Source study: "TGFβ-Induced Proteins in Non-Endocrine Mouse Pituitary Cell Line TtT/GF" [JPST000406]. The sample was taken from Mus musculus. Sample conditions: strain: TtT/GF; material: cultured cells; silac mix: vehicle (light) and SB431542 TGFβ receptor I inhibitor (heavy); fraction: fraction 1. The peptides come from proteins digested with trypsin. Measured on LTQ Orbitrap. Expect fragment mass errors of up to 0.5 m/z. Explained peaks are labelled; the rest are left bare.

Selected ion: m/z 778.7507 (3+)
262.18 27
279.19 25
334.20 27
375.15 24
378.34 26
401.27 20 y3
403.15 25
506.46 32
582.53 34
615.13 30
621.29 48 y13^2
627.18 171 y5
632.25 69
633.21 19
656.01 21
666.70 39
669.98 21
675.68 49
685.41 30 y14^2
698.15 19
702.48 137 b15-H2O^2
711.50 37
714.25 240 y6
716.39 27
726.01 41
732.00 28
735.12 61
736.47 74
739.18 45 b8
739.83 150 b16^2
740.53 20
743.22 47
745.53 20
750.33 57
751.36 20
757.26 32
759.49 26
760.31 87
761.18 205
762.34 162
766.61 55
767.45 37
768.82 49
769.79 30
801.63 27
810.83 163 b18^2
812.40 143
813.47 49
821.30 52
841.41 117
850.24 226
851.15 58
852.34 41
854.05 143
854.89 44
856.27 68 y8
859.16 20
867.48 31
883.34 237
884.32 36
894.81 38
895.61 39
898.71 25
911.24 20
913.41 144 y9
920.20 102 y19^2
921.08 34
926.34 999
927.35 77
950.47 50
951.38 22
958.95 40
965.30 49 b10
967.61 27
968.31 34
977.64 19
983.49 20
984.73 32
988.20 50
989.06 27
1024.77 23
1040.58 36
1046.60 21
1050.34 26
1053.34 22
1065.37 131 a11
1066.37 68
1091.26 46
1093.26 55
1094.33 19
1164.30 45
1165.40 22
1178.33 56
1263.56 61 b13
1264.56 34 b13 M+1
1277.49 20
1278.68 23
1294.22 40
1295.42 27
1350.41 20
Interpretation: GPLLDDGALLQAVSAGAASPEFTK[+6.0201]
Probability: 99%
Mods: a heavy SILAC label on K24
Molecular formula: C97[13C]6H166N26O35
Theoretical neutral mass: 2333.2210 Da
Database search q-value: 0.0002
Source protein: Protein FAM98A (Fam98a, Q3TJZ6)
Observed mass: 2333.230 Da
Order not shown by the fragments: G1-D5, D6-A8, A12-V13, S14-A15, P20-E21, F22-K24